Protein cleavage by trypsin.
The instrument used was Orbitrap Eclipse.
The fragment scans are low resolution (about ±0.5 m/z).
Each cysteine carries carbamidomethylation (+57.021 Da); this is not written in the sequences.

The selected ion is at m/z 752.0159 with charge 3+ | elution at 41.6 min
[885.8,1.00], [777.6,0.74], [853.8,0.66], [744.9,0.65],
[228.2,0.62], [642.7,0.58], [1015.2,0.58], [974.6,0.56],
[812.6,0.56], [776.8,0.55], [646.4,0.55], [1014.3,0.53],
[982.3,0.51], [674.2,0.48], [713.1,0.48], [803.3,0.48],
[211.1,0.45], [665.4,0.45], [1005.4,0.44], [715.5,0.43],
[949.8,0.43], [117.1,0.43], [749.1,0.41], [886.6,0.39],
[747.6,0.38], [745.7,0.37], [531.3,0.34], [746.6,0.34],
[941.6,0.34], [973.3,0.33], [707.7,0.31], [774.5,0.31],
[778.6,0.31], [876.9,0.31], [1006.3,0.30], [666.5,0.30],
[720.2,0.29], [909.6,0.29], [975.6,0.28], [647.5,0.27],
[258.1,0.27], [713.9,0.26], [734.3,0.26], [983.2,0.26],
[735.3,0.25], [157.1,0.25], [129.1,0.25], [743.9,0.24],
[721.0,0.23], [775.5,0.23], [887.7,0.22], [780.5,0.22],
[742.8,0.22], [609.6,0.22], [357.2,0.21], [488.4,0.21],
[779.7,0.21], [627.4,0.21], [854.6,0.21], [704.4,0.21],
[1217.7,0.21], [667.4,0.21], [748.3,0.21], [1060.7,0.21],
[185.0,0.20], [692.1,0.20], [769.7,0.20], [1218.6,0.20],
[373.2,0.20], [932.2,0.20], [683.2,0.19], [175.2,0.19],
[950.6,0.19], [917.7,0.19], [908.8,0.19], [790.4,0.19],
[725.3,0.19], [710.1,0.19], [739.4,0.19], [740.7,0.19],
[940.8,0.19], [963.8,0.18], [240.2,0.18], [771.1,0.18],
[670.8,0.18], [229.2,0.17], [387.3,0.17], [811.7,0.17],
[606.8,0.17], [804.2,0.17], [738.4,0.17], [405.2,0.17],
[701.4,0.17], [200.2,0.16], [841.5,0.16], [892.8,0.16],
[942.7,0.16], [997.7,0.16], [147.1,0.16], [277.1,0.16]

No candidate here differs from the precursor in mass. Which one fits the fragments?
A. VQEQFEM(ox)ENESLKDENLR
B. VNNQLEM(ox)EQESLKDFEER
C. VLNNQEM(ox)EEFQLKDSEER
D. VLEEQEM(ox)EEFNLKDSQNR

A, peptide VQEQFEM(ox)ENESLKDENLR. Compare the matched b and y ions: 18 for A, 6 for B, 5 for C and 5 for D.

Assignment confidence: 0.99
Peak labels:
ion	m/z
y1-H2O	157.1
y1	175.2
a2	200.2
b2	228.2
b3	357.2
y4	531.3
y10(2+)	609.6
y5	646.4
y5+i	647.5
y11(2+)	674.2
y12(2+)	747.6
y6	774.5
y14(2+)	885.8
y15(2+)	949.8
y8	974.6
y8+i	975.6
y16(2+)	1014.3
y10	1217.7
y10+i	1218.6